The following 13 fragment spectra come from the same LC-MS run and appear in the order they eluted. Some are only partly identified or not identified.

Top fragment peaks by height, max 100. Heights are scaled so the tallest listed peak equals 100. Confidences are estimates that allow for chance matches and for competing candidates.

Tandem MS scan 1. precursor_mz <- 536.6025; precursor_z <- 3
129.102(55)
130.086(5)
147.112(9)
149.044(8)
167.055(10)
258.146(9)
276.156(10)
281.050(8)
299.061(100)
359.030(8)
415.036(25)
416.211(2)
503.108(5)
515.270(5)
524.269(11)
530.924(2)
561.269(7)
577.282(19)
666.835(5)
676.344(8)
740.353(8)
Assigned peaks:
* 129.102 = y1-H2O+
* 130.086 = y1-NH3+
* 147.112 = y1+
* 258.146 = y2-H2O+
* 276.156 = y2+
* 515.270 = p-CH4SO+++
* 524.269 = y10++
* 530.924 = p-NH3+++
* 561.269 = b5+
* 577.282 = y5+
* 676.344 = y6+
* 740.353 = y14++
Peptide: KM(ox)VADAGDKVTAEEK
Probability: 90%
Runners-up: none
Mods: oxidation on M2
Molecular formula: C66H114N18O26S
Mass error: -1.0 ppm
Backbone bonds with an ion: 6 of 14
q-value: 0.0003
Protein match: Chaperone protein DnaK (dnaK, Q88DU2)
Residues whose order the peaks leave open: M2-D5, A6-K9, T11-E13

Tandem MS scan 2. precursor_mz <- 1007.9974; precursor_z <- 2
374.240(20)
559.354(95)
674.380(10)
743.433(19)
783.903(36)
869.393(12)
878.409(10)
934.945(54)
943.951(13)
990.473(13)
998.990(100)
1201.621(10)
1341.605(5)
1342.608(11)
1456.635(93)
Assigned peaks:
* 374.240 = y3+
* 559.354 = y5+
* 674.380 = y6+
* 783.903 = y14++
* 869.393 = b16-H2O++
* 878.409 = b16++
* 934.945 = b17++
* 998.990 = p-H2O++
* 1201.621 = y11+
* 1341.605 = b12+
* 1456.635 = b13+
Peptide: LGYDEVHNARGEDGKNIK
Probability: 90%
Runners-up: none
Mods: none
Molecular formula: C85H135N27O30
Mass error: -3.3 ppm
Backbone bonds with an ion: 7 of 17
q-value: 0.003
Protein match: Outer membrane porin F (oprF, Q88L46)
Residues whose order the peaks leave open: L1-D4, E5-H7, N8-E12, G14-K15

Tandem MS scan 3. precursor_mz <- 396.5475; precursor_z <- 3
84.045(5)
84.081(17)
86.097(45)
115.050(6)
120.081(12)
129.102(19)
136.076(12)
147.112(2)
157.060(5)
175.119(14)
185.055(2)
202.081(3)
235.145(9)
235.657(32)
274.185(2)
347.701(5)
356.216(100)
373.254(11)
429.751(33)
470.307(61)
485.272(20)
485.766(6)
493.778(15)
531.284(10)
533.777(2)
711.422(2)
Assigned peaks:
* 84.045 = immonium Q-NH3
* 120.081 = immonium F
* 175.119 = y1+
* 185.055 = b2-NH3+
* 202.081 = b2+
* 347.701 = y6-NH3++
* 356.216 = y6++
* 429.751 = y7++
* 493.778 = y8++
* 711.422 = y6+
Peptide: SNQFPSVRPR
Probability: 90%
Runners-up: none
Mods: none
Molecular formula: C51H82N18O15
Mass error: -0.0 ppm
Backbone bonds with an ion: 4 of 9
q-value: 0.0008
Protein match: Delta-aminolevulinic acid dehydratase (hemB, Q88IT6)
Residues whose order the peaks leave open: S1-N2, P5-P9

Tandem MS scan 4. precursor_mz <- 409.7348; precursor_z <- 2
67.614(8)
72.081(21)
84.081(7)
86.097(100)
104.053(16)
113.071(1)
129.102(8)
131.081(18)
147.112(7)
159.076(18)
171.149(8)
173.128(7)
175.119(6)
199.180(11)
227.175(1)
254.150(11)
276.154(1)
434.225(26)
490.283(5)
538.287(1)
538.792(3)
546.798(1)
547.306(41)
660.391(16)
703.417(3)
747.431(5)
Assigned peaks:
* 84.081 = immonium K-NH3
* 86.097 = immonium L/I
* 129.102 = y1-H2O+
* 131.081 = a2+
* 147.112 = y1+
* 159.076 = b2+
* 199.180 = internal LL-CO
* 227.175 = internal LL
* 254.150 = b3-H2O+
* 276.154 = y2+
* 434.225 = y4+
* 547.306 = y5+
* 660.391 = y6+
Peptide: ASLLSAEK
Probability: 99%
Runners-up: none
Mods: none
Molecular formula: C35H63N9O13
Mass error: +0.6 ppm
Backbone bonds with an ion: 5 of 7
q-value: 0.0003
Protein match: VacJ lipoprotein (vacJ, Q88KX6)
Residues whose order the peaks leave open: A1-S2, S5-A6

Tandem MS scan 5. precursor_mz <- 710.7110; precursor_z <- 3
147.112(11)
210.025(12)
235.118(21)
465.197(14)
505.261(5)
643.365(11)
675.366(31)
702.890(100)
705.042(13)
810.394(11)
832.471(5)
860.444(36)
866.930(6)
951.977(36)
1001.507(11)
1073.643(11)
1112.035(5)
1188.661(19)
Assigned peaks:
* 147.112 = y1+
* 505.261 = y5+
* 675.366 = y7+
* 705.042 = p-NH3+++
* 810.394 = y15++
* 860.444 = y9+
* 866.930 = y16++
* 951.977 = y18++
* 1001.507 = y19++
Peptide: KVAVLHDKDTYGQGLADATK
Probability: 90%
Runners-up: none
Mods: none
Molecular formula: C93H152N26O31
Mass error: -0.2 ppm
Backbone bonds with an ion: 8 of 19
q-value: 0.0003
Protein match: Branched-chain amino acid ABC transporter, periplasmic amino acid-binding protein (BraC-like) (PP_4867, Q88DF8)
Residues whose order the peaks leave open: A3-V4, H6-Y11, G12-Q13, G14-L15, A16-T19

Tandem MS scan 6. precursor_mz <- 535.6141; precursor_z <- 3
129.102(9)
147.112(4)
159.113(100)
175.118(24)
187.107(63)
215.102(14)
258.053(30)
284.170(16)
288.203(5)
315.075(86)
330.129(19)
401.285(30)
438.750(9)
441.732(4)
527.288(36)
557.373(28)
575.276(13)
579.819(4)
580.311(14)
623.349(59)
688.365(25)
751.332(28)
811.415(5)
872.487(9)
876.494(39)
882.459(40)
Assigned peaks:
* 129.102 = y1-H2O+
* 147.112 = y1+
* 187.107 = a2+
* 215.102 = b2+
* 330.129 = b3+
* 438.750 = y8++
* 579.819 = y11-H2O++
* 580.311 = y11-NH3++
* 876.494 = y8+
Peptide: VDDVQTAPVHELGPK
Probability: 90%
Runners-up: none
Mods: none
Molecular formula: C70H113N19O24
Mass error: -0.1 ppm
Backbone bonds with an ion: 4 of 14
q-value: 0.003
Protein match: Diaminopimelate epimerase (dapF, Q88CF3)
Residues whose order the peaks leave open: V1-D2, V4-A7, P8-P14

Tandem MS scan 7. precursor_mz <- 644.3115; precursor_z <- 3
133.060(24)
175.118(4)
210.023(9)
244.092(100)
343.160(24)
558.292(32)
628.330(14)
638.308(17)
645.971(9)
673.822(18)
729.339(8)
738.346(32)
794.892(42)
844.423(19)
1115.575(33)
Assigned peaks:
* 175.118 = y1+
* 244.092 = b2+
* 343.160 = b3+
* 558.292 = y11++
* 638.308 = y12++
* 673.822 = y13++
* 729.339 = y14-H2O++
* 738.346 = y14++
* 794.892 = y15++
* 844.423 = y16++
* 1115.575 = y11+
Peptide: DQVLEAC(cam)PTLNKGGEGSR
Probability: 90%
Runners-up: none
Mods: carbamidomethylation on C7
Molecular formula: C78H131N25O30S
Mass error: -4.5 ppm
Backbone bonds with an ion: 7 of 17
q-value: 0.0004
Protein match: Oxidative and nitrosative stress transcriptional dual regulator (oxyR, Q88C74)
Residues whose order the peaks leave open: D1-Q2, P8-S17

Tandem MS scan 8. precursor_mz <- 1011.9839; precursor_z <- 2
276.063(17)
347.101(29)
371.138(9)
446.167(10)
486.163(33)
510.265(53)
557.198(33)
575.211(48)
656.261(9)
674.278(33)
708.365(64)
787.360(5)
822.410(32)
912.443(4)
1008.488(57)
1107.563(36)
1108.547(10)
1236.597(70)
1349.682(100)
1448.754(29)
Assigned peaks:
* 276.063 = internal C(cam)D
* 347.101 = internal C(cam)DA
* 371.138 = b3-H2O+
* 446.167 = internal VC(cam)DA
* 486.163 = b4-H2O+
* 510.265 = y4+
* 557.198 = b5-H2O+
* 575.211 = b5+
* 674.278 = b6+
* 708.365 = y6+
* 787.360 = b7+
* 822.410 = y7+
* 1008.488 = y8+
* 1107.563 = y9+
* 1236.597 = y10+
* 1349.682 = y11+
* 1448.754 = y12+
Peptide: EVC(cam)DAVIEVWNPTPEHK
Probability: 99%
Runners-up: none
Mods: carbamidomethylation on C3
Molecular formula: C89H135N23O29S
Mass error: +0.8 ppm
Backbone bonds with an ion: 8 of 16
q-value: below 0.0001
Protein match: 2-isopropylmalate synthase (leuA, Q88P28)
Residues whose order the peaks leave open: E1-A5, P12-T13, P14-K17

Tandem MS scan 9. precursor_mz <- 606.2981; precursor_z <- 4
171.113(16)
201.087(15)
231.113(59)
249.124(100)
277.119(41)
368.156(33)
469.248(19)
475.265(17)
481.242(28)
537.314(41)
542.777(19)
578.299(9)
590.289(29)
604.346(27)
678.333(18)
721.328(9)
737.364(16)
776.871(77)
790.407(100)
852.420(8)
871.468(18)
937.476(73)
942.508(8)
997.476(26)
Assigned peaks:
* 249.124 = a2+
* 277.119 = b2+
* 368.156 = internal TEH
* 469.248 = y8++
* 481.242 = internal ITEH
* 542.777 = y9++
* 604.346 = y5+
* 678.333 = y17+++
* 776.871 = y13++
* 790.407 = y7+
* 852.420 = b7-H2O+
* 937.476 = y8+
Peptide: EFITEHLPQNEFFGESVRDK
Probability: 90%
Runners-up: none
Mods: none
Molecular formula: C109H160N28O35
Mass error: +1.3 ppm
Backbone bonds with an ion: 7 of 19
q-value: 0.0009
Protein match: Ferredoxin--NADP reductase (fpr-I, Q88MD5)
Residues whose order the peaks leave open: E1-F2, T4-L7, P8-E11, G14-E15, S16-K20

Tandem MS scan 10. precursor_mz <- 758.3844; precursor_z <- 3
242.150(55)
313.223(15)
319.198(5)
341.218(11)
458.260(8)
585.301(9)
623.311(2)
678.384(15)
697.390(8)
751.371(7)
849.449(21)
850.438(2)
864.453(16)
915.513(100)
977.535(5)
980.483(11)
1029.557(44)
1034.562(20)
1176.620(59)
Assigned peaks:
* 319.198 = y3+
* 623.311 = b6+
* 678.384 = y6+
* 751.371 = b7+
* 849.449 = y8+
* 864.453 = b8+
* 977.535 = b9+
* 980.483 = y9+
* 1034.562 = b10+
Peptide: DGSIHIQLLGMQMGNPYVATK
Probability: 90%
Runners-up: none
Mods: none
Molecular formula: C99H161N27O30S2
Mass error: -1.3 ppm
Backbone bonds with an ion: 9 of 20
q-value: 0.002
Protein match: Uncharacterized protein (PP_5467, A0A140FW16)
Residues whose order the peaks leave open: D1-I6, M11-Q12, G14-N15, P16-V18, A19-K21

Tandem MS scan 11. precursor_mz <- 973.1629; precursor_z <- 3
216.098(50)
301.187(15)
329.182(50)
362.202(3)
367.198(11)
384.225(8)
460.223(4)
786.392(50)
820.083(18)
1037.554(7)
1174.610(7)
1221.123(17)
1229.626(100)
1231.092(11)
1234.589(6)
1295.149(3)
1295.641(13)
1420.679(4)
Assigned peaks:
* 216.098 = b3+
* 301.187 = a4+
* 329.182 = b4+
* 362.202 = y3+
* 460.223 = b5+
* 1037.554 = y9+
* 1174.610 = y10+
* 1221.123 = y21-NH3++
* 1229.626 = y21++
* 1295.149 = y22++
Peptide: SGALMPTSYHLNLATWHTINALYSQK
Probability: 60%
Runners-up: none

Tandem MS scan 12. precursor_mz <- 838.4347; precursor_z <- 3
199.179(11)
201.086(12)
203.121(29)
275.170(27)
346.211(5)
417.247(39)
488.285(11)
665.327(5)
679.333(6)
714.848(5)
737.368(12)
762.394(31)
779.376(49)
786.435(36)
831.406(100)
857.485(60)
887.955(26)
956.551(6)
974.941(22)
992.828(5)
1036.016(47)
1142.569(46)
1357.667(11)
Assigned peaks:
* 201.086 = internal AE
* 275.170 = y2+
* 346.211 = y3+
* 417.247 = y4+
* 488.285 = y5+
* 679.333 = b13++
* 714.848 = b14++
* 779.376 = b15++
* 786.435 = y8+
* 857.485 = y9+
* 956.551 = y10+
* 1357.667 = b13+
Peptide: VGEGIEKPVDDFAAEVAAQVAAAKQ
Probability: 90%
Runners-up: none
Mods: none
Molecular formula: C110H177N29O38
Mass error: +0.5 ppm
Backbone bonds with an ion: 9 of 24
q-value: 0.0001
Protein match: Elongation factor Ts (tsf, Q88MH9)
Residues whose order the peaks leave open: V1-A13, A18-V20, K24-Q25

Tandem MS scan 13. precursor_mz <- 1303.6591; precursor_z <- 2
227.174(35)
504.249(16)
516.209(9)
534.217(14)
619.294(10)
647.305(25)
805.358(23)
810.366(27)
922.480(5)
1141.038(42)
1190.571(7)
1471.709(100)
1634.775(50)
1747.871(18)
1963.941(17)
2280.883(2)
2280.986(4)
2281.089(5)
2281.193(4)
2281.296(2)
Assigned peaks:
* 227.174 = b2+
* 504.249 = y4+
* 534.217 = internal PGYSE
* 647.305 = internal PGYSEI
* 805.358 = y6+
* 1141.038 = y19++
* 1190.571 = y20++
* 1471.709 = y12+
* 1634.775 = y13+
* 1747.871 = y14+
* 1963.941 = y16+
* 2281.089 = y19+
Peptide: ILVPGYSEIYPVEDLIWDNTNR
Probability: 90%
Runners-up: none
Mods: none
Molecular formula: C120H180N28O37
Mass error: -1.1 ppm
Backbone bonds with an ion: 8 of 21
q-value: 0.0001
Protein match: Cofactor of beta-methylthiolation of ribosomal protein S12 (ycaO, Q88GU7)
Residues whose order the peaks leave open: P4-Y6, S7-E8, P11-I16, W17-D18, N19-R22

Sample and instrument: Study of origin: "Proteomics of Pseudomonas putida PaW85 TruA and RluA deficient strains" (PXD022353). Species: Pseudomonas putida KT2440. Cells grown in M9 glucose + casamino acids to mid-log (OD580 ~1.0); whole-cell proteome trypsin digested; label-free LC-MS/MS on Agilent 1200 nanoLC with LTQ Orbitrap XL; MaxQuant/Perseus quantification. Sample details: strain: PaW85 (KT2440 isogenic); material: whole cells; genotype: truA deletion; medium: M9 glucose + casamino acids; time: mid-log phase. Protease: trypsin. What were the spectra measured on? LTQ Orbitrap XL.